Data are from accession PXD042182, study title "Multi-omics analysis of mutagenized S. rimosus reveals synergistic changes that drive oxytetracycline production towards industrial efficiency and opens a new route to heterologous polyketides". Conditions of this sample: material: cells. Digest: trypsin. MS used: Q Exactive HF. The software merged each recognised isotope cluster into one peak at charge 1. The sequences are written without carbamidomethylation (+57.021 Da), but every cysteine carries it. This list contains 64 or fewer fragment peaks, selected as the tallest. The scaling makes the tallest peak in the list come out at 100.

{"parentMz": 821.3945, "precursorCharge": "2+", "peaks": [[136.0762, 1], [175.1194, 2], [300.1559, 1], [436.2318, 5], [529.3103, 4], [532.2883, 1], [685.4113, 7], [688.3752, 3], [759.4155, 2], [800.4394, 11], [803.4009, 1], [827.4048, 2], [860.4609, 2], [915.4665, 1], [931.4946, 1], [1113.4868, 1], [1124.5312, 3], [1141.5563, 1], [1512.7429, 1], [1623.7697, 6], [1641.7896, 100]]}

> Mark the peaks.
* 175.1194 = y1 +R
* 529.3103 = y5
* 685.4113 = y6 +R
* 800.4394 = y7 +D
* 915.4665 = y8 +D
* 1141.5563 = y10 +PE
* 1512.7429 = y14
* 300.1559 = b3 +(ac)-SIG
* 1113.4868 = b10
* 1124.5312 = y10-NH3
* 1641.7896 = precursor

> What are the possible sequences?
(ac)-SIGNSPEDDRPSIGR (almost certain, 99%)